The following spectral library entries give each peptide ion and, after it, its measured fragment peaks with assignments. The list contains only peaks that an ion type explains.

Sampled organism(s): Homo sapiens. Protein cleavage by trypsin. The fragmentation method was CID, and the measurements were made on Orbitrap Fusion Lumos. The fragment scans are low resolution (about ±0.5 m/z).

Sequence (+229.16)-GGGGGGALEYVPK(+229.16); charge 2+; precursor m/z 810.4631
376.29 (74) y1;
473.34 (999) y2;
474.38 (397) y2+i;
643.40 (129) b7;
735.54 (128) y4;
756.54 (127) b8;
864.63 (51) y5;
885.48 (228) b9;
1048.52 (250) b10;
1147.65 (334) b11
ID confidence: very high

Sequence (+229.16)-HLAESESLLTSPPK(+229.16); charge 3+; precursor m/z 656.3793
285.75 (147) y3²⁺;
376.33 (59) y1;
473.39 (112) y2;
474.36 (44) y2+i;
483.45 (56) b7-H2O²⁺;
540.03 (147) b8-H2O²⁺;
549.12 (153) b8²⁺;
570.43 (999) y3;
571.41 (434) y3+i;
605.72 (507) b9²⁺;
644.80 (363) y10²⁺;
647.19 (193) b10-H2O²⁺;
699.78 (475) b11²⁺;
758.50 (108) y5;
1398.91 (41) y11-H2O
ID confidence: very high